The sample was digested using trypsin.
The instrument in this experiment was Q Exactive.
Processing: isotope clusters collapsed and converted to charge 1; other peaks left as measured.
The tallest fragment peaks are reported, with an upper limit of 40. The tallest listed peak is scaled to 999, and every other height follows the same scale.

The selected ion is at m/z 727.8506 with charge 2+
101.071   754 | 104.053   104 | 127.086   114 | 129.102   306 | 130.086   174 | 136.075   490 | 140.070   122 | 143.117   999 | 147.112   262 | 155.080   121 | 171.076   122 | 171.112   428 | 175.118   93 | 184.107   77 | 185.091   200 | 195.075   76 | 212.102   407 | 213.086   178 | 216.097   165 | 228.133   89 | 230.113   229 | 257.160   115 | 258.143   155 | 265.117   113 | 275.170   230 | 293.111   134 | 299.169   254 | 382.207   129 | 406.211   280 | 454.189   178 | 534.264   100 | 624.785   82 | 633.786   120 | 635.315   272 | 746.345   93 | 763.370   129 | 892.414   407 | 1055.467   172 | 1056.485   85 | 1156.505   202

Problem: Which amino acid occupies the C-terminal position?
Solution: Lysine, i.e. K.

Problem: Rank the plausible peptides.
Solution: AVQTYEQTQMQK
P(correct): 99%

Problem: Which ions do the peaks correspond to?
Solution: {"101.071": "immonium Q", "104.053": "immonium M", "129.102": "y1-H2O", "130.086": "y1-NH3", "136.075": "immonium Y", "143.117": "a2", "147.112": "y1", "171.112": "b2", "212.102": "internal QT-H2O", "228.133": "internal VQ", "230.113": "internal QT", "257.160": "y2-H2O", "258.143": "y2-NH3", "265.117": "internal TY", "275.170": "y2", "293.111": "internal YE", "299.169": "b3", "382.207": "b4-H2O", "406.211": "y3", "534.264": "y4", "633.786": "y10-H2O(2+)", "635.315": "y5", "746.345": "y6-NH3", "763.370": "y6", "892.414": "y7", "1055.467": "y8"}

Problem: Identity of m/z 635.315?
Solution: The peak at m/z 635.315 belongs to y5, i.e. the last 5 residues (TQMQK), charge 1+.

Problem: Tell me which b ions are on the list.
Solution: b2 and b3.